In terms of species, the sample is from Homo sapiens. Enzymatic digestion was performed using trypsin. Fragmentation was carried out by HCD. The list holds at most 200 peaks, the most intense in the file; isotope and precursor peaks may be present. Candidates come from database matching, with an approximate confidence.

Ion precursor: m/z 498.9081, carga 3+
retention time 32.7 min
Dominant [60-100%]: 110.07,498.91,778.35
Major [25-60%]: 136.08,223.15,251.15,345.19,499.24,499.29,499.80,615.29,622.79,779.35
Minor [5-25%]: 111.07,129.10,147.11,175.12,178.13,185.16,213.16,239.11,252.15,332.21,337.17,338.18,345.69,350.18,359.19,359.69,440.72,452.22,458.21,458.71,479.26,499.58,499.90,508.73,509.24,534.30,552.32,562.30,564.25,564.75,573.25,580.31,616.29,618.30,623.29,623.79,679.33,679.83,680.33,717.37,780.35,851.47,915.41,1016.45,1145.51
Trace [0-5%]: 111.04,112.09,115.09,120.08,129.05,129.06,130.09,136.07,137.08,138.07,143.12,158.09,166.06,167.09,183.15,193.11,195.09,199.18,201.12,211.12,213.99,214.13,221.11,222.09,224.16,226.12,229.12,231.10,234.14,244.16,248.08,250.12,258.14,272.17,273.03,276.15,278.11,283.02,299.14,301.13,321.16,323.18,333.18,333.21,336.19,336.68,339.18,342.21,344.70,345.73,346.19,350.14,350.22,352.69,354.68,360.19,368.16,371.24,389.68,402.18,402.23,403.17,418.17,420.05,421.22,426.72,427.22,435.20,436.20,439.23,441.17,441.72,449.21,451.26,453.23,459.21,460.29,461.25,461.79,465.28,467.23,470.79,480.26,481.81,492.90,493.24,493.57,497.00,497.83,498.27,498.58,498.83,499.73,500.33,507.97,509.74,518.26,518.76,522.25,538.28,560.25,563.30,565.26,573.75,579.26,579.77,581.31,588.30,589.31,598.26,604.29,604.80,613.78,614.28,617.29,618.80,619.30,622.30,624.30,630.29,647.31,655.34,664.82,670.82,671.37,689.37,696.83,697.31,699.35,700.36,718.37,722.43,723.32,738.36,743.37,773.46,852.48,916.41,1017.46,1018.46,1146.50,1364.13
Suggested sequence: HLVQ(+0.98)THYYNYR
Chance of being right: 99%
Chemical formula: C69H95N19O19 | Theoretical neutral mass: 1493.7052 Da | Error: -1.8 ppm | Source protein: Ribonuclease P protein subunit p40 (RPP40, O75818) | Residues: 31-41 | Order not shown by the fragments: N9-Y10
Peak identities:
mz,ion
110.07,H immonium
111.07,H immonium 13C
112.09,R-NH3 immonium
136.08,Y immonium
137.08,Y immonium 13C
158.09,y1-NH3
175.12,y1
185.16,int LV-CO
201.12,int VQ(+0.98)-CO
211.12,int TH-CO
213.16,int LV
223.15,a2
224.16,a2 13C
229.12,int VQ(+0.98)
231.10,int Q(+0.98)T
239.11,int TH
250.12,int YN-CO
251.15,b2
252.15,b2 13C
278.11,int YN
301.13,int HY
321.16,y2-NH3
332.21,b3-H2O
333.21,b3-H2O 13C
350.14,int Q(+0.98)TH-H2O
350.18,b6-H2O^2
350.22,b3
359.19,b6^2
359.69,b6^2 13C
360.19,b6^2 13C2
368.16,int Q(+0.98)TH
389.68,y5^2
402.18,int THY
435.20,y3-NH3
436.20,y3-NH3 13C
440.72,b7^2
451.26,a4
452.22,y3
453.23,y10^3
458.21,y6^2
458.71,y6^2 13C
459.21,y6^2 13C2
461.25,b4-H2O
467.23,int VQ(+0.98)TH
479.26,b4
480.26,b4 13C
492.90,parent-H2O^3
493.24,parent-NH3^3
493.57,parent-NH3^3 13C
498.91,parent^3
499.24,parent^3 13C
499.58,parent^3 13C2
508.73,y7^2
509.24,y7^2 13C
509.74,y7^2 13C2
522.25,b8^2
562.30,b5-H2O
563.30,b5-H2O 13C
564.25,y8-H2O^2
564.75,y8-H2O^2 13C
565.26,y8-H2O^2 13C2
573.25,y8^2
573.75,y8^2 13C
580.31,b5
581.31,b5 13C
598.26,y4-NH3
613.78,y9-H2O^2
614.28,y9-NH3^2
615.29,y4
616.29,y4 13C
617.29,y4 13C2
622.79,y9^2
623.29,y9^2 13C
623.79,y9^2 13C2
624.30,y9^2 13C3
670.82,y10-NH3^2
679.33,y10^2
679.83,y10^2 13C
680.33,y10^2 13C2
689.37,a6
699.35,b6-H2O
700.36,b6-H2O 13C
717.37,b6
718.37,b6 13C
778.35,y5
779.35,y5 13C
780.35,y5 13C2
915.41,y6
916.41,y6 13C
1016.45,y7
1017.46,y7 13C
1018.46,y7 13C2
1145.51,y8